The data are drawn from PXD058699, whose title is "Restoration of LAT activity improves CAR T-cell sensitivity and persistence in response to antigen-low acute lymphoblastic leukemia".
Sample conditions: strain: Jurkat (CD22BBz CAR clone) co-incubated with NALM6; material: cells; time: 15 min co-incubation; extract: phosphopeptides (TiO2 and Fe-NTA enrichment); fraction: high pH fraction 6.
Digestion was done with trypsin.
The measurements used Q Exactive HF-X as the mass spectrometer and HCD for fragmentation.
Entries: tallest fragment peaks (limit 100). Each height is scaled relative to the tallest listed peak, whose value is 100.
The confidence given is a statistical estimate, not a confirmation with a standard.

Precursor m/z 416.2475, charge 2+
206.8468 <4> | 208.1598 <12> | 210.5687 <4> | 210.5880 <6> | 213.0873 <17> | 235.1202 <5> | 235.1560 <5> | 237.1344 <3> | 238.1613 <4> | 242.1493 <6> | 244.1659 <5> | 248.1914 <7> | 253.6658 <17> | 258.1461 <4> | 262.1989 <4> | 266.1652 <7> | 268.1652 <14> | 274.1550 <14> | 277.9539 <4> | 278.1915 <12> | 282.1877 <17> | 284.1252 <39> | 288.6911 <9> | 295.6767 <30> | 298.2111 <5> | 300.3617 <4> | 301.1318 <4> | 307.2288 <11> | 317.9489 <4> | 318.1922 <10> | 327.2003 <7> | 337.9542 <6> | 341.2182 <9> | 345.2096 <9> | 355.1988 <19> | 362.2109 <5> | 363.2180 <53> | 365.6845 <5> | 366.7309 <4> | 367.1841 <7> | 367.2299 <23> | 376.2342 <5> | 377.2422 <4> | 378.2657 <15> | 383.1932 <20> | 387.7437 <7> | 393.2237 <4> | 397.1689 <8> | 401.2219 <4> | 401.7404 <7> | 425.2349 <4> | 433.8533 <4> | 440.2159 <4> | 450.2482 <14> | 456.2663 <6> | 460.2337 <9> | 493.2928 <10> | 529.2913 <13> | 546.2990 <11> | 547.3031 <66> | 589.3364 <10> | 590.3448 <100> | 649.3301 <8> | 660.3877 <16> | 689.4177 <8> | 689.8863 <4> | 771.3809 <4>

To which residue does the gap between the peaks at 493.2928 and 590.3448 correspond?
The peaks are 97.0520 apart, matching proline (P) with residue mass 97.0528.

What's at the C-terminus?
Lysine, symbol K.

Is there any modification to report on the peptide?
Yes, it carries a SILAC label on K9.

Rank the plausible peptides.
AAVPDAVGK[+4.0251]
Match confidence: 0.99

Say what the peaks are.
y2 (208.1598) | b3 (242.1493) | internal AVP (268.1652) | internal PDA (284.1252) | y6 2+ (295.6767) | y3 (307.2288) | y7 2+ (345.2096) | y4 (378.2657) | internal AVPD (383.1932) | internal PDAVG (440.2159) | y5 (493.2928) | y6 (590.3448) | y7 (689.4177)

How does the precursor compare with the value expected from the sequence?
Calculated m/z 416.2473 implies an error of +0.6 ppm.

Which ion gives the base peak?
The peak at m/z 590.3448 is y6: the last 6 residues (PDAVGK), charge 1+.